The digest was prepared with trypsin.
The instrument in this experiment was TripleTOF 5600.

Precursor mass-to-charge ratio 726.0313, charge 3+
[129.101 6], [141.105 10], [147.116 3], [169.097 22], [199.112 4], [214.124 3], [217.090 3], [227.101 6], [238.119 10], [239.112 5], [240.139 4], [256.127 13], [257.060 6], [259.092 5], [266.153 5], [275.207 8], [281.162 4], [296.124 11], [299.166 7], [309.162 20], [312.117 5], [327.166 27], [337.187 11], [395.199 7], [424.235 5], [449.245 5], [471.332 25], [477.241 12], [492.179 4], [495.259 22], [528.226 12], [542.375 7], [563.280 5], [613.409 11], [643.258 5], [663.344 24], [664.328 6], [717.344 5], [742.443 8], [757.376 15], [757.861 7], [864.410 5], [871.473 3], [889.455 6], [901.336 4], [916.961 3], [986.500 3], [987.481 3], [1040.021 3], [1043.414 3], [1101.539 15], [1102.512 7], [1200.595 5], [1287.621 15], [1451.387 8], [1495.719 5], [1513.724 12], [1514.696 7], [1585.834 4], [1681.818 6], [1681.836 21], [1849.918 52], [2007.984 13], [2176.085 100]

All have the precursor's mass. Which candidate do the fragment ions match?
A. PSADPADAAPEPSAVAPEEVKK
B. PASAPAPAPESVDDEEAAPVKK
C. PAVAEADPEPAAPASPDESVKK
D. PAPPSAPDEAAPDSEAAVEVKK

B - PASAPAPAPESVDDEEAAPVKK. Ion types: b and y; matched: 3 for A, 22 for B, 6 for C and 6 for D.

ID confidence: almost certain
Matched peaks:
| m/z | ion |
|---|---|
| 275.207 | y2 |
| 471.332 | y4 |
| 542.375 | y5 |
| 613.409 | y6 |
| 742.443 | y7 |
| 871.473 | y8 |
| 986.500 | y9 |
| 1101.539 | y10 |
| 1200.595 | y11 |
| 1287.621 | y12 |
| 1513.724 | y14 |
| 757.376 | y14 2+ |
| 1681.836 | y16 |
| 1849.918 | y18 |
| 2007.984 | y20 |
| 1040.021 | y21 2+ |
| 169.097 | b2 |
| 256.127 | b3 |
| 327.166 | b4 |
| 495.259 | b6 |
| 663.344 | b8 |
| 889.455 | b10 |
| 129.101 | y1-H2O |
| 1495.719 | y14-H2O |
| 916.961 | y18-NH3 2+ |
| 238.119 | b3-H2O |
| 477.241 | b6-H2O |
| 2176.085 | parent |
| 227.101 | PE internal |
| 259.092 | EE internal |
| 337.187 | APAP internal |
| 528.226 | PESVD internal |
| 563.280 | PAPAPE internal |
| 643.258 | PESVDD internal |